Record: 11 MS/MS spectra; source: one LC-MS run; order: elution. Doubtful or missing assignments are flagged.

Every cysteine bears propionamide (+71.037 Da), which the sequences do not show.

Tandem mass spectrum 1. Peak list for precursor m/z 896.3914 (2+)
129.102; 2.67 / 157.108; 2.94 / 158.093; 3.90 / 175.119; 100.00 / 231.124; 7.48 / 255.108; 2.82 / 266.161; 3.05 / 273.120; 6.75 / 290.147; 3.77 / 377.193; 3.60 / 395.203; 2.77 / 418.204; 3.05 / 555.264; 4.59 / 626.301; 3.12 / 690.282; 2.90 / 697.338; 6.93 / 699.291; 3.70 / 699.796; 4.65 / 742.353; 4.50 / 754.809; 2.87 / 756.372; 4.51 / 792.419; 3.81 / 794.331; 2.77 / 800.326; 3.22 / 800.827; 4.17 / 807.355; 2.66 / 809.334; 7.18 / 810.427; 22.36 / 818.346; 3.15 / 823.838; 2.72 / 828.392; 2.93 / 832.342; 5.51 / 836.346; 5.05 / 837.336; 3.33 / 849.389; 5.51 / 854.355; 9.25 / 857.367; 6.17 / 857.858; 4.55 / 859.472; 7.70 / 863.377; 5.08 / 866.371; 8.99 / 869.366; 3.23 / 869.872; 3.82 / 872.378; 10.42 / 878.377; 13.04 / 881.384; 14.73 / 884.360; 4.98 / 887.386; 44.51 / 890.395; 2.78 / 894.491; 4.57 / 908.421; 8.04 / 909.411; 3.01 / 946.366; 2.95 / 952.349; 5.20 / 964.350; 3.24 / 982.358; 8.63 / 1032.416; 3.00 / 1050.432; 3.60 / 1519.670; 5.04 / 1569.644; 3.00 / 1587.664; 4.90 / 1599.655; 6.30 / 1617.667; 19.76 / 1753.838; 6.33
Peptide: unidentified

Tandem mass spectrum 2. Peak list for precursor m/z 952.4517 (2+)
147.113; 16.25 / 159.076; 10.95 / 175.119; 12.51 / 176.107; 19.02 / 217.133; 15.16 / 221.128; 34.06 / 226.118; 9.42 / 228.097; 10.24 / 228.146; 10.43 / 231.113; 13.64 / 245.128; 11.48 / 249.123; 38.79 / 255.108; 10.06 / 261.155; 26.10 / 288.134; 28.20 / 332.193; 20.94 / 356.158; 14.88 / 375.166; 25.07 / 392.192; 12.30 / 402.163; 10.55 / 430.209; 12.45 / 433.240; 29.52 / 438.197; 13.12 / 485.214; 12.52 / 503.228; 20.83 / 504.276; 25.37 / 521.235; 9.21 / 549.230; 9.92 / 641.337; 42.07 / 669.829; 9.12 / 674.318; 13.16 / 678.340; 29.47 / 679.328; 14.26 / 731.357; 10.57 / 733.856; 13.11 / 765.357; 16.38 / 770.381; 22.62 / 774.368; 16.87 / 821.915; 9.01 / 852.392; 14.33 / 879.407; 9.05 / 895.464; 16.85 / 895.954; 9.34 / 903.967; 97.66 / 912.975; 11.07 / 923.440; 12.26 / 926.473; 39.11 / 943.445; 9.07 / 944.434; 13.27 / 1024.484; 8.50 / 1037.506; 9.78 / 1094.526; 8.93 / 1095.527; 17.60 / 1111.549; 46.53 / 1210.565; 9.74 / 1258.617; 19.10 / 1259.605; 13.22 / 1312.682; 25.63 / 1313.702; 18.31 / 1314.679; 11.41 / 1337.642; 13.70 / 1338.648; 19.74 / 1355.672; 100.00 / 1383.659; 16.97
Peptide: FTGS(fo)QPFGQGVEHATANK (prob. 65%)
Assignments:
147.113	y1
159.076	int(TG)
217.133	int(PF-CO)
221.128	a2
226.118	int(QP)
231.113	b2-H2O
245.128	int(PF)
249.123	b2
261.155	y2
288.134	b3-H2O
332.193	y3
402.163	int(TGS(fo)Q)
430.209	int(QPFG)
433.240	y4
504.276	y5
521.235	a5
549.230	b5
641.337	y6
669.829	y13-NH3²⁺
678.340	y13²⁺
733.856	y14-NH3²⁺
770.381	y7
926.473	y9
943.445	p-H2O²⁺
1037.506	y10-NH3
1094.526	y11-NH3
1111.549	y11
1258.617	y12
1338.648	y13-NH3
1355.672	y13

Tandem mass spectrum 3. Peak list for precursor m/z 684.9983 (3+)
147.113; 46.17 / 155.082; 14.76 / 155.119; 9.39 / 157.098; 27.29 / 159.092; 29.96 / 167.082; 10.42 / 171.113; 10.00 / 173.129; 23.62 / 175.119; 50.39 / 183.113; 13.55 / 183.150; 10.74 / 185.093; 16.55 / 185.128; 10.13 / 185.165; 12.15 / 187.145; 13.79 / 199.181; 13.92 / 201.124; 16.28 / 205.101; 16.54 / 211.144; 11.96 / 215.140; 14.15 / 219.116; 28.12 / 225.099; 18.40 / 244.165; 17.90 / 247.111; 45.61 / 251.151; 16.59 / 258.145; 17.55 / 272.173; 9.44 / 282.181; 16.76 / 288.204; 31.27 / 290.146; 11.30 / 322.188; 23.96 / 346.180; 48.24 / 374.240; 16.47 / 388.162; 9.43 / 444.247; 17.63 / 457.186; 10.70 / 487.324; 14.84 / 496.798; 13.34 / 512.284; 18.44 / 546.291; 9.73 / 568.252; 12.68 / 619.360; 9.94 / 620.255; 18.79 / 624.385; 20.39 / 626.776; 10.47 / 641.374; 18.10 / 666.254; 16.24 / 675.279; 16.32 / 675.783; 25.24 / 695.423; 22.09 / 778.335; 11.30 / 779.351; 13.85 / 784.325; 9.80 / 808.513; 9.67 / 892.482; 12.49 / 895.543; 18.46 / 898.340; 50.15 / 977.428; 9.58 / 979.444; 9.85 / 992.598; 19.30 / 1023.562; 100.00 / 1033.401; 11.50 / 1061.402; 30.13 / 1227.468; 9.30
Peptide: TMSHYYDYPSIAHLVQK (prob. 99%)
PTMs: none
Share of listed intensity explained: 32%
Assignments:
147.113	y1
205.101	a2
244.165	y4²⁺
258.145	y2-NH3
322.188	int(IAH)
374.240	y3
388.162	int(SHY)
457.186	b4
487.324	y4
496.798	y9²⁺
619.360	int(PSIAHL)
620.255	b5
624.385	y5
695.423	y6
808.513	y7
895.543	y8
898.340	b7
992.598	y9
1061.402	b8
1227.468	b10-H2O

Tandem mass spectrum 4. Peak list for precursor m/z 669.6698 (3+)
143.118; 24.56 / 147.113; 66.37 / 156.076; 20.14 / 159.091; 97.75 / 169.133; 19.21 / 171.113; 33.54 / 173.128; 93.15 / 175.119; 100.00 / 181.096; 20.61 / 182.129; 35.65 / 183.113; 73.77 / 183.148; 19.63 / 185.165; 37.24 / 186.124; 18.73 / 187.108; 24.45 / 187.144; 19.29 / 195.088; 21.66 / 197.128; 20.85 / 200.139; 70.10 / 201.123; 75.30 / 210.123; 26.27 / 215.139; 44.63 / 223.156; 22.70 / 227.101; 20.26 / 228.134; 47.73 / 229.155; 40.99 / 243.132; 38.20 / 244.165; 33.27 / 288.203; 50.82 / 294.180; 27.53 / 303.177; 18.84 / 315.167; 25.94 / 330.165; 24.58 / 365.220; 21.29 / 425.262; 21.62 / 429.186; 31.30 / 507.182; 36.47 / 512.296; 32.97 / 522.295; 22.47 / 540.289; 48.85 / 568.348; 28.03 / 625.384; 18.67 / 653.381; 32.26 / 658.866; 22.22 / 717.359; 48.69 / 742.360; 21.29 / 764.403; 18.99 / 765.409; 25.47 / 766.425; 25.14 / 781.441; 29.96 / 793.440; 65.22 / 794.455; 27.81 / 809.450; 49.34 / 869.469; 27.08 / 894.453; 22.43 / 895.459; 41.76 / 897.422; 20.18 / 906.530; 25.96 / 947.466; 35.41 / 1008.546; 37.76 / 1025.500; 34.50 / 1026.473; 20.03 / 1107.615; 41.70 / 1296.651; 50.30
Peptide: ISIEMHGTLEDQLS(fo)HLR (prob. 90%)
PTMs: formylation on S14
Share of listed intensity explained: 29%
Assignments:
173.128	a2
175.119	y1
183.113	b2-H2O
201.123	b2
288.203	y2
330.165	int(SIE)
425.262	y3
540.289	y4
717.359	y12²⁺
764.403	y6-NH3
947.466	y16²⁺
1025.500	y8
1296.651	y11

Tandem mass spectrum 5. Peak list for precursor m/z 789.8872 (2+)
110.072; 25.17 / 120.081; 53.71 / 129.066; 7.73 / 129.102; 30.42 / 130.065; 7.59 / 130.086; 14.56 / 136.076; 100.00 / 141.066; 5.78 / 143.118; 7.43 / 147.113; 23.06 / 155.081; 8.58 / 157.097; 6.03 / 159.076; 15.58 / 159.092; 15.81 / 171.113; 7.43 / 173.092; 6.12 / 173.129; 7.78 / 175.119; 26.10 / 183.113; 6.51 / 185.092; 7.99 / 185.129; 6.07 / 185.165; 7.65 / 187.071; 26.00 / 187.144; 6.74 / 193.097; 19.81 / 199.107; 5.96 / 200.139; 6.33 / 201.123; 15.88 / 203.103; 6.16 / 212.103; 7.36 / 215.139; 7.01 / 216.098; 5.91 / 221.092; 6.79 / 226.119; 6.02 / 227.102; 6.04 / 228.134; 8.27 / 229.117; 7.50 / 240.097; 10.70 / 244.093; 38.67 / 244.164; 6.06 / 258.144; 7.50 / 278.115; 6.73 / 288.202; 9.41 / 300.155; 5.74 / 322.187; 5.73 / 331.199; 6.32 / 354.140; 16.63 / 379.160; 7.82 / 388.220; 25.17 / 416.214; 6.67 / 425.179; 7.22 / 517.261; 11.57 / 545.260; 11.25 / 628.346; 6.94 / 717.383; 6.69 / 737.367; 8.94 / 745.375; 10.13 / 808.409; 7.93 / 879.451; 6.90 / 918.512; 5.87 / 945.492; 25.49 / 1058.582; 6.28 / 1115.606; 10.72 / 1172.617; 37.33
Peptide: DAGYGGLSLS(fo)IEGPSK (prob. 55%); alternatively DAGYGGLS(fo)LSIEGPSK (prob. 30%)
Positional isomers that this scan does not fully resolve.
Assignments, taking the likeliest candidate:
129.066	int(AG)
129.102	y1-H2O
130.086	y1-NH3
136.076	immonium Y
143.118	int(GL-CO)
147.113	y1
155.081	int(GP)
157.097	int(PS-CO)
159.076	a2
171.113	int(GL)
173.129	int(LS-CO)
183.113	int(LS-H2O)
185.092	int(PS)
187.071	b2
193.097	int(GY-CO)
201.123	int(LS)
216.098	a3
221.092	int(GY)
228.134	int(GGL)
229.117	int(LS(fo))
244.093	b3
258.144	int(GLS)
278.115	int(GYG)
300.155	int(IEG)
331.199	y3
388.220	y4
517.261	y5
745.375	y7
945.492	y9
1058.582	y10
1115.606	y11
1172.617	y12

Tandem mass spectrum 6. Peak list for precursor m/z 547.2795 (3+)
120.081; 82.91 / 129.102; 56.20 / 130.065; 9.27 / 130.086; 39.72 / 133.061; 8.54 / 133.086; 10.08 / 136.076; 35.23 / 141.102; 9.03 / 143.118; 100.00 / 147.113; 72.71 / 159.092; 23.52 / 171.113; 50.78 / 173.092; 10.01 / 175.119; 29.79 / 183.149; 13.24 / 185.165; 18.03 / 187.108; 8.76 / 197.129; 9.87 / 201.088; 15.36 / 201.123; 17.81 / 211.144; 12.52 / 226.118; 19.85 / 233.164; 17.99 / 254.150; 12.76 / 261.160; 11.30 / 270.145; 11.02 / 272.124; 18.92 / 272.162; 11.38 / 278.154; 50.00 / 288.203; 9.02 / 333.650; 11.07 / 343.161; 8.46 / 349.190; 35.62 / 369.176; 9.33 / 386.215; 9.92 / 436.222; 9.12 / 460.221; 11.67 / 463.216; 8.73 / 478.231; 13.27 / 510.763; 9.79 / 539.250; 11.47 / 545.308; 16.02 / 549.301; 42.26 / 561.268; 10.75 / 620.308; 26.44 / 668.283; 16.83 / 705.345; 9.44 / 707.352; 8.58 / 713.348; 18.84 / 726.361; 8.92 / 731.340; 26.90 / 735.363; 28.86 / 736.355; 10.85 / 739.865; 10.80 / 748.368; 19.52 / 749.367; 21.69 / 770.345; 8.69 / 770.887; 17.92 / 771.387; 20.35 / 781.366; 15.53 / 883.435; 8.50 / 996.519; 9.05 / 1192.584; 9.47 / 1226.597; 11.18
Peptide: unidentified

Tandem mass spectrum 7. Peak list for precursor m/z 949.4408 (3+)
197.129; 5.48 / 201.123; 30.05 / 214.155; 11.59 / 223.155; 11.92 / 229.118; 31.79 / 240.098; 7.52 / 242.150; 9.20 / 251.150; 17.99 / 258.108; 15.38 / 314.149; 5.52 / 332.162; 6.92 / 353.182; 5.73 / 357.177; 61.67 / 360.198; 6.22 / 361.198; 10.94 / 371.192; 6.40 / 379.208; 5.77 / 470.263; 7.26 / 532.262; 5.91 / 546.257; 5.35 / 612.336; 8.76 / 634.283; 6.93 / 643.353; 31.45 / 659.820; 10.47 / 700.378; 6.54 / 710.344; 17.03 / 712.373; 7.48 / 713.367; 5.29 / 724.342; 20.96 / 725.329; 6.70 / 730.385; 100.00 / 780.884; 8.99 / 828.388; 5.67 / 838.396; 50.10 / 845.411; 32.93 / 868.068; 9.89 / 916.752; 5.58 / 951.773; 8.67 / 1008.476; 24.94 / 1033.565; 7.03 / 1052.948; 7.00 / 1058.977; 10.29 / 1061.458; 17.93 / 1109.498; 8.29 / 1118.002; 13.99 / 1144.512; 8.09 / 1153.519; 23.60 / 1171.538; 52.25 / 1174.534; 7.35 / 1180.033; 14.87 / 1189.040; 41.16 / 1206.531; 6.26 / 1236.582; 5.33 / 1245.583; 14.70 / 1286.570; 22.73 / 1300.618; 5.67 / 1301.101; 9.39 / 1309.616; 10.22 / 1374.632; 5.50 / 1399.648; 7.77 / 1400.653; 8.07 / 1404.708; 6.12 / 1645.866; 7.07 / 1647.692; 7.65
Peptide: VEQIAAIAQELNELDYYDSPSVNAR with a calcium ion in place of two protons (+37.947 Da) (unlocalised) (prob. 90%)
Assignments:
201.123	a2
214.155	int(QI-CO)
229.118	b2
240.098	int(EQ-H2O)
242.150	int(QI)
258.108	int(EQ)
353.182	int(EQI-H2O)
357.177	b3
360.198	y3
371.192	int(EQI)
470.263	b4
612.336	b6
643.353	y6
712.373	y7-H2O
713.367	y7-NH3
730.385	y7
828.388	y8-NH3
845.411	y8
1008.476	y9
1052.948	y18-NH3²⁺
1061.458	y18²⁺
1109.498	y19-NH3²⁺
1118.002	y19²⁺
1144.512	y20-H2O²⁺
1153.519	y20²⁺
1171.538	y10
1180.033	y21-H2O²⁺
1189.040	y21²⁺
1236.582	y22-H2O²⁺
1245.583	y22²⁺
1286.570	y11
1300.618	b12-H2O
1301.101	y23-NH3²⁺
1309.616	y23²⁺
1399.648	y12
1400.653	y12+i

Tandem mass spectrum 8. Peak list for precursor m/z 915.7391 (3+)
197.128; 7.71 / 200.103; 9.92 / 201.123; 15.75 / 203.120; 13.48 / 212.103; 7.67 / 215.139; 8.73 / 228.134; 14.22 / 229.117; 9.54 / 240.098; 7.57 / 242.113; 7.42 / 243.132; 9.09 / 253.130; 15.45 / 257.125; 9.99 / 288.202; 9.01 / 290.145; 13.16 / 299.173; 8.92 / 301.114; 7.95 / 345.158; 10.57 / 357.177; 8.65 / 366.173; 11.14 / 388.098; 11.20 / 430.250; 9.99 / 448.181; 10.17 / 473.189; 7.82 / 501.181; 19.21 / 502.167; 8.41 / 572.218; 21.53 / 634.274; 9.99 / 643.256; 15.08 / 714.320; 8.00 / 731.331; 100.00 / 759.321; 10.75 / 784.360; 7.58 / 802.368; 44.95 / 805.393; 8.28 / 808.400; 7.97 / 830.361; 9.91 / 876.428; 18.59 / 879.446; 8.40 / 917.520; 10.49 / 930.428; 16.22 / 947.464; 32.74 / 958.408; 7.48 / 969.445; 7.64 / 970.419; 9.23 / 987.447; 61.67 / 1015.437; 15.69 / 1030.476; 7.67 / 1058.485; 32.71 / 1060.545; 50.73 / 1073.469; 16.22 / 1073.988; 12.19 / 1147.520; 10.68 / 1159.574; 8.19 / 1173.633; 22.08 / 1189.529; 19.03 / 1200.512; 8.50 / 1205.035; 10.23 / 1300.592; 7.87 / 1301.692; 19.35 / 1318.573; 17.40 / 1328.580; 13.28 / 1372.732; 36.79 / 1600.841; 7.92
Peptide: FGQDFS(fo)TFLEAGVEMAGQAPSQEDR (prob. 60%); alternatively FGQDFST(fo)FLEAGVEMAGQAPSQEDR (prob. 25%)
Positional isomers that this scan does not fully resolve.
Assignments, taking the likeliest candidate:
228.134	int(AGV)
257.125	int(AGQ)
290.145	y2
301.114	int(GQD)
357.177	int(EAGV)
366.173	y6²⁺
448.181	b4
634.274	y5
731.331	y6
784.360	y7-H2O
802.368	y7
930.428	y8
969.445	y9-H2O
970.419	y9-NH3
987.447	y9
1058.485	y10
1189.529	y11
1200.512	b10
1300.592	a12
1318.573	y12
1328.580	b12

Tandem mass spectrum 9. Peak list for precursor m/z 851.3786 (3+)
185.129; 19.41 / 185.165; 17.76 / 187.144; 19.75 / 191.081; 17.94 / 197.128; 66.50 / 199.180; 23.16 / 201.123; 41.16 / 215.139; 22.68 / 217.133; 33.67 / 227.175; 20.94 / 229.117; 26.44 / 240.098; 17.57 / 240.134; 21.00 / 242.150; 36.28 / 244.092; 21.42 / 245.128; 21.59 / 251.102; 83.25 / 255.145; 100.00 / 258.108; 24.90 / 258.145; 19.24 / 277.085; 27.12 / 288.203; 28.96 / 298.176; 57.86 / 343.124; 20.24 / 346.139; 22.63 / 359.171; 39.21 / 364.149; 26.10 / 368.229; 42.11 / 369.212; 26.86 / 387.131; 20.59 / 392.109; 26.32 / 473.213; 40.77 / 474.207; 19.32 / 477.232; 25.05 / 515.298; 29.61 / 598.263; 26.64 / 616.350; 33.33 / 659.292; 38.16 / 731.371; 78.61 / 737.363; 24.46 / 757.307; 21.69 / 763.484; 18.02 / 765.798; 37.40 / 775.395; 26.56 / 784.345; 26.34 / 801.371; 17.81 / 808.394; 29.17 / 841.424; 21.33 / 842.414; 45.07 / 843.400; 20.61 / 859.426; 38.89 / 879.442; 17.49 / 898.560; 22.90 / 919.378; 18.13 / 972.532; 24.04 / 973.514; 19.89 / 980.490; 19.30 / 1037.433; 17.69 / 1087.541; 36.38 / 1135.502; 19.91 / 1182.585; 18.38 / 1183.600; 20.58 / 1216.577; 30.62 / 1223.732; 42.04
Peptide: AAPFNNWMEGAM(ox)EDLQDTFIVH (prob. 55%); alternatively AAPFNNWM(ox)EGAMEDLQDTFIVH (prob. 45%)
Positional isomers that this scan does not fully resolve.
Assignments, taking the likeliest candidate:
240.098	int(EGA-H2O)
240.134	b3
255.145	y2
258.108	int(EGA)
346.139	int(DTF-H2O)
359.171	int(PFN)
364.149	int(DTF)
368.229	y3
392.109	int(M(ox)ED)
473.213	int(PFNN)
477.232	int(DTFI)
515.298	y4
598.263	b6-NH3
616.350	y5
659.292	int(PFNNW)
731.371	y6
784.345	b7-NH3
801.371	b7
841.424	y7-H2O
859.426	y7
1087.541	y9
1216.577	y10

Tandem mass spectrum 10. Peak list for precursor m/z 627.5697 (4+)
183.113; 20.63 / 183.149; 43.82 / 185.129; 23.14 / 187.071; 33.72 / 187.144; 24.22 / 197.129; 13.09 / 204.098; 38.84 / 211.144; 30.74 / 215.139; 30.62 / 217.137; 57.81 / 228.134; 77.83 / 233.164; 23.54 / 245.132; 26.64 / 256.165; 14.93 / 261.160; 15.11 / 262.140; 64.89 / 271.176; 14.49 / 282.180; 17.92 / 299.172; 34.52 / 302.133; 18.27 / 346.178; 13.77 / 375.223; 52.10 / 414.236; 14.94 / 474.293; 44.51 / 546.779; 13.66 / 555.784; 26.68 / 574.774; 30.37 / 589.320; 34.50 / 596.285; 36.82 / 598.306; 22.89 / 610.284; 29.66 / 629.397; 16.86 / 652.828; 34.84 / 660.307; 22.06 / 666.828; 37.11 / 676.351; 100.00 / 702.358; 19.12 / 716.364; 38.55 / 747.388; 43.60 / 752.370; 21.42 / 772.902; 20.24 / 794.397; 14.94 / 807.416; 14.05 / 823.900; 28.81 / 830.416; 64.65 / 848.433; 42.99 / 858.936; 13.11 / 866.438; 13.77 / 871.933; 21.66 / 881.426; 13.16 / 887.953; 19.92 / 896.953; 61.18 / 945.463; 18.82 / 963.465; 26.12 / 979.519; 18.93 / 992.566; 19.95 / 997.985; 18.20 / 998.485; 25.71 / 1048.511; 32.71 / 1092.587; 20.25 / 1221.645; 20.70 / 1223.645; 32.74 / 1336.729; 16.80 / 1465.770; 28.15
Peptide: GVAALTSDPAVQAIVLDTASDVLDK with a calcium ion in place of two protons (+37.947 Da) (unlocalised) (prob. 90%)
Assignments:
228.134	b3
256.165	int(AAL)
262.140	y2
271.176	a4
299.172	b4
302.133	int(SDV)
375.223	y3
474.293	y4
589.320	y5
676.351	y6
747.388	y7
848.433	y8
945.463	y9-H2O
963.465	y9
997.985	y19²⁺
998.485	y19²⁺+i
1048.511	y20²⁺

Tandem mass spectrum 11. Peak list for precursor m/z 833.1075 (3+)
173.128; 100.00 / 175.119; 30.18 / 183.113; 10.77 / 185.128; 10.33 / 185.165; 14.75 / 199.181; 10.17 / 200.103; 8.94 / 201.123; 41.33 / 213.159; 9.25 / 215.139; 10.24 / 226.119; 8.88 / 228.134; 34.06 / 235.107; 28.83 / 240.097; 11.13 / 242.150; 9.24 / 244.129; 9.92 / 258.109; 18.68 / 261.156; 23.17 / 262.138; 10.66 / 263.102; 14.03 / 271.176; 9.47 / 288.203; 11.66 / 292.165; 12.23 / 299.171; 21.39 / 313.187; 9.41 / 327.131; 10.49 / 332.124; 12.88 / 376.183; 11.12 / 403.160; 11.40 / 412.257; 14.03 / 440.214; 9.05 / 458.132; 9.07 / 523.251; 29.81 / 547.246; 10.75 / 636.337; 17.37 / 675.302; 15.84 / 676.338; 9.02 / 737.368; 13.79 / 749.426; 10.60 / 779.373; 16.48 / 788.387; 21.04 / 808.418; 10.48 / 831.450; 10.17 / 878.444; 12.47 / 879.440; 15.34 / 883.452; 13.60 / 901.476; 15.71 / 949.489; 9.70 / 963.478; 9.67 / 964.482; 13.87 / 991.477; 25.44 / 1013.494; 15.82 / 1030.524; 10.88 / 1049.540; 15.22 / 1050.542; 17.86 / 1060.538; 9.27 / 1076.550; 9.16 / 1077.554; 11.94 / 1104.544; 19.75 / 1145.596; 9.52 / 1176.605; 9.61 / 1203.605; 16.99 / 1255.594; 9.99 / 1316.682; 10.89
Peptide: GVAALTSDPAVQAIVLDT(fo)ASDVLDK (prob. 25%); alternatively GVAALTSDPAVQAIVLDTAS(fo)DVLDK (prob. 10%)
Positional isomers that this scan does not fully resolve.
Assignments, taking the likeliest candidate:
228.134	b3
244.129	y2-H2O
262.138	y2
271.176	a4
299.171	b4
412.257	b5
676.338	y6
883.452	b10
949.489	y18²⁺
991.477	y9
1104.544	y10
1203.605	y11
1316.682	y12

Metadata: Sampled organism(s): Homo sapiens. Conditions of this sample: material: cerebral thrombus; clinical group: acute ischemic stroke with large vessel occlusion; treatment: mechanical thrombectomy; extract: gel portion 130-40 kDa, in-gel tryptic digest. Digest: trypsin. The peptide ions were fragmented by HCD; the mass spectrometer was Q Exactive.